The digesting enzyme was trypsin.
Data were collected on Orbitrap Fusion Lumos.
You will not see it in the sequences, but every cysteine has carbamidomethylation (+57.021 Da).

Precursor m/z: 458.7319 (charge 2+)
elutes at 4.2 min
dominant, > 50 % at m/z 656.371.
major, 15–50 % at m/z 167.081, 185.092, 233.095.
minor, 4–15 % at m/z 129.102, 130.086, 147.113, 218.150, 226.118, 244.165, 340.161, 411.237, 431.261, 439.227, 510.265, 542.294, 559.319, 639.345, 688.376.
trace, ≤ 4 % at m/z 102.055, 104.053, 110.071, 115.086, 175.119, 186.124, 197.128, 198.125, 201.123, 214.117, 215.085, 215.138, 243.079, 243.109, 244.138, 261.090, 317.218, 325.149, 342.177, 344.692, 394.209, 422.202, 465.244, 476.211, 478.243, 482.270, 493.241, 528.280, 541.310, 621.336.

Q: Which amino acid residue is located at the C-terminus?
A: Lysine [K].

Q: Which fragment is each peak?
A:
- y1, 147.11
- y2, 218.15
- y3, 317.22
- y4, 431.26
- y5, 559.32
- y6, 656.37
- y7(2+), 394.21
- b2, 261.09
- y1-H2O, 129.10
- y1-NH3, 130.09
- y2-NH3, 201.12
- y5-NH3, 542.29
- y6-NH3, 639.35
- b2-H2O, 243.08
- a1, 102.06
- a2, 233.10
- NV-CO internal, 186.12
- PQ-CO internal, 198.13
- NV internal, 214.12
- PQ internal, 226.12
- QN internal, 243.11
- PQN internal, 340.16
- QNV internal, 342.18
- PQNV internal, 439.23
- PQNVA internal, 510.27
- M immonium, 104.05

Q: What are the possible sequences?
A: EMPQNVAK [99%]